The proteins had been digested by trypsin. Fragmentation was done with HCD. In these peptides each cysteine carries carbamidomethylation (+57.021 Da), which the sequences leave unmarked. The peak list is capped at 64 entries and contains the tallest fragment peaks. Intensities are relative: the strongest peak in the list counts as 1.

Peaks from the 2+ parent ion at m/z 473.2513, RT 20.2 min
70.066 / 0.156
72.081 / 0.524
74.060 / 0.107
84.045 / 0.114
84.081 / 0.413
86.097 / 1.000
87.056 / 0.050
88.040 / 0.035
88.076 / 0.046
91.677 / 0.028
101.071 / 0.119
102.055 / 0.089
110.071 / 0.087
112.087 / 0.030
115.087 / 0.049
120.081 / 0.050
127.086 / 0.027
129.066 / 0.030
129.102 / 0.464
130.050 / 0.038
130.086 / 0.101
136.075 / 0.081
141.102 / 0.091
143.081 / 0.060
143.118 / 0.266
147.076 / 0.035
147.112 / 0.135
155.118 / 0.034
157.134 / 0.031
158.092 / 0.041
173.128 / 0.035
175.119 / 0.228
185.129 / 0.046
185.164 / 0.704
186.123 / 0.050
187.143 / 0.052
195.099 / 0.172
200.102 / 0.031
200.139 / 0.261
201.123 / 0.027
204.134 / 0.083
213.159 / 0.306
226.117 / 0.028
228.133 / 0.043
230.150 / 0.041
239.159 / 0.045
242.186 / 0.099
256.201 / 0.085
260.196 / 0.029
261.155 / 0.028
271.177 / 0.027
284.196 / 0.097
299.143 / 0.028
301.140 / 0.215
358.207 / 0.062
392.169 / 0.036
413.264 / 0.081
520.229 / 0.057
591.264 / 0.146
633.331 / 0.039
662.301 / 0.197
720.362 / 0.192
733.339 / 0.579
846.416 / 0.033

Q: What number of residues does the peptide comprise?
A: Length: 9 residues.

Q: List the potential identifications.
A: VIAAAQCGR - almost certain

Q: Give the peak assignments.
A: 72.081: imm V; 84.045: imm Q-17; 86.097: imm L/I; 101.071: imm Q; 112.087: imm R-17; 115.087: int AA-28; 143.081: int AA; 157.134: int IA-28; 158.092: y1-17; 175.119: y1; 185.129: int IA; 185.164: a2; 200.102: int AQ; 213.159: b2; 256.201: a3; 284.196: b3; 392.169: y3; 520.229: y4; 591.264: y5; 662.301: y6; 733.339: y7; 846.416: y8

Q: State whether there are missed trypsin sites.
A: No missed sites.

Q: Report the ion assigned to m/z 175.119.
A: Peak m/z 175.119 -> y1: the last residue (R), charge 1+.

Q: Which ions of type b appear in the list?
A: b2 and b3.

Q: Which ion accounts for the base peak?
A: That peak, m/z 86.097, is imm L/I: the immonium ion of leucine or isoleucine.